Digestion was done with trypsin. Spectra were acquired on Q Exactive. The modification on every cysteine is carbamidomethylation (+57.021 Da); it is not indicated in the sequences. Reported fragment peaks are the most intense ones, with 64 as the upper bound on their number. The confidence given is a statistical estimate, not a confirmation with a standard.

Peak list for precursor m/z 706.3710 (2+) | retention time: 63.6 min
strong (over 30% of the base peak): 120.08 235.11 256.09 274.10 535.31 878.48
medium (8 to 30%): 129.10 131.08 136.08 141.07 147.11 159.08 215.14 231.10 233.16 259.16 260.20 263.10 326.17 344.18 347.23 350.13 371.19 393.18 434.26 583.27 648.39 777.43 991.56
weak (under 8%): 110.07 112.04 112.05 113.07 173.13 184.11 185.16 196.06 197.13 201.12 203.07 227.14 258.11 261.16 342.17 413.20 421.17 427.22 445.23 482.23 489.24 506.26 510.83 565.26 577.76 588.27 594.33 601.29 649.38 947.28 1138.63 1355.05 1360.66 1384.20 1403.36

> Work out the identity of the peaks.
147.11 y(1), 260.20 y(2), 347.23 y(3), 434.26 y(4), 535.31 y(5), 648.39 y(6), 777.43 y(7), 878.48 y(8), 991.56 y(9), 1138.63 y(10), 159.08 b(2), 274.10 b(3), 421.17 b(4), 129.10 y(1)-H2O, 141.07 b(2)-H2O, 256.09 b(3)-H2O, 131.08 a(2), 393.18 a(4), 173.13 SI-CO internal, 197.13 LT-H2O internal, 201.12 SI internal, 203.07 SD internal, 215.14 LT internal, 231.10 TE internal, 233.16 FL-CO internal, 235.11 DF-CO internal, 261.16 FL internal, 263.10 DF internal, 326.17 LTE-H2O internal, 344.18 LTE internal, 350.13 SDF internal, 445.23 TEIT internal, 120.08 F immonium

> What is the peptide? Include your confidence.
{"ASDFLTEITSSIK": "99%"}

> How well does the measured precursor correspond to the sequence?
The m/z should be 706.3694 in theory, so the error is +2.3 ppm.